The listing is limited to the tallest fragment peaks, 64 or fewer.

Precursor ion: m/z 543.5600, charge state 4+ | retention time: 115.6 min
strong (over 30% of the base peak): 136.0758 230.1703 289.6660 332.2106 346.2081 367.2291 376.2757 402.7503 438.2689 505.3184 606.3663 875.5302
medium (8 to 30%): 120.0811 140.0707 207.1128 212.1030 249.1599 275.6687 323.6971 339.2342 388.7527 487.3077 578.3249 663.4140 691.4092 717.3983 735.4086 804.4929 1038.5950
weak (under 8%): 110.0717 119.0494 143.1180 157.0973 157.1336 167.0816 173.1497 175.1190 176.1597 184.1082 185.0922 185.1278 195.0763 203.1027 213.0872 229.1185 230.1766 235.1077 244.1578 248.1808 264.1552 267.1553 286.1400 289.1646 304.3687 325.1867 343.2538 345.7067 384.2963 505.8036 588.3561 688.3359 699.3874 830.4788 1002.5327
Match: [TMT6plex]-HPNILAYIDGLETEK[TMT6plex], probability 0.99
Mods: a TMT 6/10/11-plex tag on the N-terminus and a TMT 6/10/11-plex tag on K15
Molecular formula: C93[13C]8H161N21[15N]2O29
Calculated monoisotopic mass: 2170.2040 Da
Precursor error: +3.2 ppm
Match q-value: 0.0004
Protein match: N-terminal kinase-like protein (SCYL1, Q96KG9)
Location: 73-87
Protein's organism: Homo sapiens
Residues the ladder does not order: P2-N3, I8-L11
Annotated peaks: imm. H 110.07, imm. Y 136.08, internal-LA-CO 157.13, internal-PN-CO 184.11, internal-LA 185.13, internal-AY-CO 207.11, internal-PN 212.10, internal-ID 229.12, cleaved tag 230.17, internal-AY 235.11, y2-H2O++ 244.16, internal-IDG 286.14, b3++ 289.67, internal-PNI 325.19, a1 339.23, b4++ 346.21, b1 367.23, y1 376.28, b5++ 402.75, b6++ 438.27, y2-H2O 487.31, y2 505.32, b3 578.32, y3-H2O 588.36, y3 606.37, a4 663.41, b4 691.41, y4-H2O 717.40, y4 735.41, b5 804.49, y5-H2O 830.48, b6 875.53, y7-H2O 1002.53, b7 1038.60

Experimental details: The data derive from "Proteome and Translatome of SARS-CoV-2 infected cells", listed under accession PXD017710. Organism: Homo sapiens. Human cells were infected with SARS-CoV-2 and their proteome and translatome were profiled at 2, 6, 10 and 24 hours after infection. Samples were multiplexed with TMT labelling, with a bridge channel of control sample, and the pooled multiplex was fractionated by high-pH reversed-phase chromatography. Sample details: run type: fraction series; material: cells; fraction: 5. Cleavage enzyme: trypsin. Setup: Q Exactive HF, HCD.